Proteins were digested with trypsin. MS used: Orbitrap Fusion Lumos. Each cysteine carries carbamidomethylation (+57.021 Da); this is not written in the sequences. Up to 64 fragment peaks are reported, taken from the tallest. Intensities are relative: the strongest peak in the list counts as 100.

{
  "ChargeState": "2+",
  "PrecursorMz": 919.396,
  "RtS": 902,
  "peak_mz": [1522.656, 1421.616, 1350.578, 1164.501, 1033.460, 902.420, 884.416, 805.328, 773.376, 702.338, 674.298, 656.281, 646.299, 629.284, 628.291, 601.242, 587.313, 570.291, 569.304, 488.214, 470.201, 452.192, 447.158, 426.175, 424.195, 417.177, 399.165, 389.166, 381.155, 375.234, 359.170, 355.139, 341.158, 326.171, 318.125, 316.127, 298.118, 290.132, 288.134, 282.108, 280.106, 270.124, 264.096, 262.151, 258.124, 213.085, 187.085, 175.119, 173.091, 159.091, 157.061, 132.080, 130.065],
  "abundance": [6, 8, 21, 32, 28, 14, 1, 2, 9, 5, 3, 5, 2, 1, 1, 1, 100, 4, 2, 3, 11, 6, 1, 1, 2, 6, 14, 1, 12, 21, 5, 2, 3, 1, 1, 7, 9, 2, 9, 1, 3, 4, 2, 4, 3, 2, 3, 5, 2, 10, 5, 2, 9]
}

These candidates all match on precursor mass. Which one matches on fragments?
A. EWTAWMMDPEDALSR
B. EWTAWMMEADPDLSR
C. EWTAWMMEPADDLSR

The peptide is EWTAWMMEADPDLSR (B). Matched b and y fragment ions: 14 for A, 17 for B and 15 for C.

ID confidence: confident, 99%
Peak assignments: 159.091 W immonium; 173.091 int(TA); 175.119 y1; 213.085 int(DP); 258.124 int(AW); 262.151 y2; 288.134 a2; 290.132 int(WM-CO); 298.118 b2-H2O; 316.127 b2; 318.125 int(WM); 326.171 int(PDL); 341.158 int(WTA-H2O); 359.170 int(WTA); 375.234 y3; 389.166 int(AWM); 399.165 b3-H2O; 417.177 b3; 470.201 b4-H2O; 488.214 b4; 569.304 y5-H2O; 570.291 y5-NH3; 587.313 y5; 646.299 a5; 656.281 b5-H2O; 674.298 b5; 702.338 y6; 773.376 y7; 805.328 b6; 884.416 y8-H2O; 902.420 y8; 1033.460 y9; 1164.501 y10; 1350.578 y11; 1421.616 y12; 1522.656 y13